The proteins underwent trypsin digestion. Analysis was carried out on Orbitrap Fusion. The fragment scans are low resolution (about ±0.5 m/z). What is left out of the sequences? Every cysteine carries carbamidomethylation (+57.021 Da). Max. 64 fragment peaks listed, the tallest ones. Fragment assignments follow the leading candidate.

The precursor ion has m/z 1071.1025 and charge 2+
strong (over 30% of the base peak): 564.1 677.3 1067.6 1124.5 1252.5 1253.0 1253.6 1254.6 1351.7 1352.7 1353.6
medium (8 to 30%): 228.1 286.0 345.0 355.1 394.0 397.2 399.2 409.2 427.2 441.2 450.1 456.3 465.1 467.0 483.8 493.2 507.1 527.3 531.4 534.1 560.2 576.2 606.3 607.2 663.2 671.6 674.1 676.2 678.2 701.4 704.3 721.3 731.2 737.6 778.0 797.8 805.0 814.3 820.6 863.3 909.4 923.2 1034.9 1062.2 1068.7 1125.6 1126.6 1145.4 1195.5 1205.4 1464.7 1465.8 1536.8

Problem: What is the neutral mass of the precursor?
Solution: It is 2140.190 Da, since (m/z − 1.00728) × 2 gives that value.

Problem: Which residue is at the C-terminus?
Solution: Residue: arginine (R).

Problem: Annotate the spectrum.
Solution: 345.0 y3, 441.2 y4-NH3, 507.1 b4, 534.1 y11²⁺, 606.3 b5, 676.2 y15²⁺, 677.3 b6, 678.2 b6 M+1, 701.4 y7, 814.3 y8, 1062.2 precursor-H2O²⁺, 1067.6 y11, 1068.7 y11 M+1, 1124.5 y12, 1125.6 y12 M+1, 1195.5 y13, 1252.5 y14, 1351.7 y15, 1464.7 y16

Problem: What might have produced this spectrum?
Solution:
1. IDYDVAIVGAGPVGLATALGLR (0.99)